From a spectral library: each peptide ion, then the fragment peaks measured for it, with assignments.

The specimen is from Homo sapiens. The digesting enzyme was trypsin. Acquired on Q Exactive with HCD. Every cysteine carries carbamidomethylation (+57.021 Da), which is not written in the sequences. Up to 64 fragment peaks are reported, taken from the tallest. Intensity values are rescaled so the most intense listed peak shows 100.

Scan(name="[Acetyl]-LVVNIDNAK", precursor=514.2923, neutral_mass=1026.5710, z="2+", ms2={72.081: (100, "imm. V"), 74.061: 7, 84.045: 12, 84.081: (5, "imm. K-NH3"), 86.097: (96, "imm. L/I"), 87.056: (5, "imm. N"), 96.961: 4, 101.071: 10, 102.055: 16, 114.128: 20, 120.081: 8, 128.107: (11, "a(1)"), 129.102: (8, "y(1)-H2O"), 130.086: (3, "y(1)-NH3"), 133.043: 8, 136.076: 14, 143.118: 14, 147.112: (8, "y(1)"), 156.102: (5, "b(1)"), 157.133: 6, 158.093: (3, "internal NA-CO"), 167.093: 3, 171.149: (13, "internal VV-CO"), 173.128: 14, 175.119: 8, 182.081: 3, 185.129: 4, 186.087: (4, "internal NA"), 187.144: 13, 197.129: 5, 199.144: (5, "internal VV"), 200.139: (3, "y(2)-H2O"), 201.123: (5, "y(2)-NH3"), 211.181: 6, 213.098: 16, 214.118: (6, "internal VN"), 215.139: 8, 218.150: (5, "y(2)"), 225.123: 3, 228.134: (3, "internal NI"), 243.132: 5, 255.170: (26, "b(2)"), 260.197: 3, 272.168: 3, 287.171: 3, 288.203: 4, 315.166: (3, "y(3)-NH3"), 332.192: (7, "y(3)"), 341.157: 3, 386.203: 4, 412.193: 8, 447.220: (10, "y(4)"), 472.254: 6, 523.227: 5, 528.236: 4, 540.250: 4, 560.303: (6, "y(5)"), 571.324: 4, 653.334: 5, 657.320: (4, "y(6)-NH3"), 674.346: (30, "y(6)"), 727.345: 3, 728.341: 4, 773.413: (18, "y(7)")})
Estimated confidence: 0.90

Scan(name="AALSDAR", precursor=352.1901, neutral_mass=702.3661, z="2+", ms2={60.045: (7, "imm. S"), 62.367: 1, 68.276: 1, 68.280: 5, 69.070: 1, 70.066: 30, 72.081: 18, 74.060: 2, 77.445: 1, 84.045: 5, 84.081: 5, 86.092: 3, 86.097: (100, "imm. L/I"), 87.056: 2, 88.039: (1, "imm. D"), 96.351: 1, 96.956: 2, 96.962: 2, 102.055: 2, 110.071: 3, 112.087: (2, "imm. R-NH3"), 113.071: 2, 114.056: 1, 115.087: (54, "a(2)"), 129.102: 5, 131.081: 10, 143.081: (30, "b(2)"), 147.112: 2, 157.133: (9, "internal AL-CO"), 158.093: (3, "y(1)-NH3"), 159.076: 2, 162.064: 1, 173.128: (43, "internal LS-CO"), 175.119: (18, "y(1)"), 185.128: (6, "internal AL"), 194.546: 1, 201.122: (7, "internal LS"), 214.119: 2, 220.586: 1, 242.114: 2, 246.155: (62, "y(2)"), 270.419: 1, 272.145: (3, "y(5)-H2O++"), 272.171: 36, 273.468: 1, 281.153: (3, "y(5)++"), 286.152: 3, 308.170: 1, 332.670: 8, 341.675: 13, 341.710: 1, 347.167: 2, 361.183: (8, "y(3)"), 448.214: (37, "y(4)"), 460.250: 2, 461.252: 6, 482.295: 2, 514.637: 2, 543.284: (2, "y(5)-H2O"), 561.299: (34, "y(5)"), 632.333: (7, "y(6)"), 681.366: 2})
Estimated confidence: 0.99

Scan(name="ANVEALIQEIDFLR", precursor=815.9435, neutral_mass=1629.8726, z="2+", ms2={120.081: (68, "imm. F"), 129.102: 9, 136.076: 25, 143.118: 5, 169.060: (8, "b(2)-NH3"), 173.128: 18, 175.119: (42, "y(1)"), 183.149: 31, 186.087: (62, "b(2)"), 199.180: 10, 201.123: (28, "internal VE-CO"), 211.143: 26, 215.138: (4, "internal EI-CO"), 228.134: 4, 229.118: (13, "internal VE"), 229.154: 55, 240.133: 5, 243.133: (12, "internal EI"), 245.076: 5, 249.123: 5, 272.070: 5, 275.174: 5, 277.117: 17, 285.155: (20, "b(3)"), 288.202: (20, "y(2)"), 300.155: (10, "internal VEA"), 358.213: 9, 369.177: 5, 389.249: 19, 414.198: (12, "b(4)"), 423.189: 9, 435.271: (21, "y(3)"), 468.207: (8, "b(5)-NH3"), 485.237: (12, "b(5)"), 487.254: 11, 518.293: 34, 550.297: (12, "y(4)"), 581.295: (12, "b(6)-NH3"), 598.317: (14, "b(6)"), 631.377: 36, 663.381: (13, "y(5)"), 669.361: 19, 745.417: 5, 792.426: (18, "y(6)"), 794.444: 16, 795.436: 10, 851.459: 100, 874.460: 10, 902.474: (5, "y(7)-H2O"), 903.459: (13, "y(7)-NH3"), 920.482: (56, "y(7)"), 980.498: 49, 996.318: 5, 1003.499: 25, 1033.566: (57, "y(8)"), 1116.584: 11, 1127.569: 53, 1129.590: 9, 1146.655: (34, "y(9)"), 1217.685: (39, "y(10)"), 1240.655: 5, 1317.671: 18, 1337.712: 26, 1346.729: (24, "y(11)")})
Estimated confidence: 0.99

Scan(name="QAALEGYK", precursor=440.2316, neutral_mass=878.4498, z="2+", ms2={68.188: 4, 70.066: 23, 72.081: 15, 74.061: 8, 83.061: 5, 84.045: (14, "imm. E-H2O"), 84.081: (21, "imm. K-NH3"), 86.097: (100, "imm. L/I"), 100.076: 3, 101.071: (12, "a(1)"), 102.055: (8, "imm. E"), 110.071: 3, 115.087: 8, 120.081: 6, 127.087: 4, 129.102: (39, "y(1)-H2O"), 130.086: (19, "y(1)-NH3"), 136.075: (24, "imm. Y"), 143.118: 16, 145.097: 5, 147.112: (35, "y(1)"), 154.097: 11, 155.081: 23, 157.133: (12, "internal AL-CO"), 172.108: (11, "a(2)"), 173.092: 4, 173.128: 6, 175.118: 13, 182.093: (11, "b(2)-H2O"), 183.076: (9, "b(2)-NH3"), 185.128: (9, "internal AL"), 193.097: 14, 200.103: (6, "b(2)"), 201.123: 5, 207.112: 6, 212.139: 5, 214.154: 5, 226.118: 4, 243.133: (6, "internal LE"), 253.129: (6, "b(3)-H2O"), 254.114: (4, "b(3)-NH3"), 278.165: 19, 305.164: (5, "y(5)++"), 310.175: (10, "y(2)"), 322.186: 8, 339.203: 6, 366.213: (6, "b(4)-H2O"), 367.196: (40, "y(3)"), 395.202: 5, 402.245: 5, 431.226: (83, "precursor-H2O++"), 478.229: (14, "y(4)-H2O"), 495.253: (5, "b(5)-H2O"), 496.239: (35, "y(4)"), 524.289: 7, 552.277: (16, "b(6)-H2O"), 555.324: 8, 573.821: 4, 609.323: (16, "y(5)"), 639.272: 3, 680.359: (26, "y(6)"), 687.342: 5, 712.372: 4, 715.341: (4, "b(7)-H2O")})
Estimated confidence: 0.99